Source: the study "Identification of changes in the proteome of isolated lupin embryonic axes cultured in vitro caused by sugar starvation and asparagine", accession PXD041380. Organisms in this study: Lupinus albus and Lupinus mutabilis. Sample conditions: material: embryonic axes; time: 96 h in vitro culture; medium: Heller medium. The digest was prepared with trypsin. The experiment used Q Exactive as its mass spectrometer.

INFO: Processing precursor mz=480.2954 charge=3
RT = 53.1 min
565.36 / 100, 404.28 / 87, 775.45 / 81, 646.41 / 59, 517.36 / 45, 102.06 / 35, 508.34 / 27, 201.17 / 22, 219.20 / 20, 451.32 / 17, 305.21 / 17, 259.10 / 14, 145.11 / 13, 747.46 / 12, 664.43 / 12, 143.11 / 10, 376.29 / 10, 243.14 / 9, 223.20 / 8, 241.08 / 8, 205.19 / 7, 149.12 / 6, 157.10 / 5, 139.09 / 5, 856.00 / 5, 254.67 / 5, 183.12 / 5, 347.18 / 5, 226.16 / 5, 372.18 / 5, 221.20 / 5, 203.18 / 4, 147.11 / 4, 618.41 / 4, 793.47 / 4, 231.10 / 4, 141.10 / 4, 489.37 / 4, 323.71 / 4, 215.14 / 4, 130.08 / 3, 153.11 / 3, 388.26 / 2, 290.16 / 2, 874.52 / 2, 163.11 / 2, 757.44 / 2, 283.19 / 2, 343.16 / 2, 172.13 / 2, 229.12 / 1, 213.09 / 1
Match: [iTRAQ8plex]-VIEEVGGK[iTRAQ8plex] - 0.99
Chemical formula: C50[13C]14H111N15[15N]2O19; Calculated monoisotopic mass: 1437.8653 Da; Error: -0.6 ppm; Matched intensity: 69%; Backbone bonds with an ion: 7 of 7; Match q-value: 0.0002; Observed mass: 1437.864 Da
Assignments: 451.32 is y1 | 226.16 is y1++ | 508.34 is y2 | 254.67 is y2++ | 565.36 is y3 | 283.19 is y3++ | 664.43 is y4 | 793.47 is y5 | 404.28 is b1 | 517.36 is b2 | 646.41 is b3 | 775.45 is b4 | 874.52 is b5 | 757.44 is b4-H2O | 376.29 is a1 | 489.37 is a2 | 618.41 is a3 | 747.46 is a4 | 343.16 is EVGG internal | 372.18 is IEE internal | 305.21 is intact tag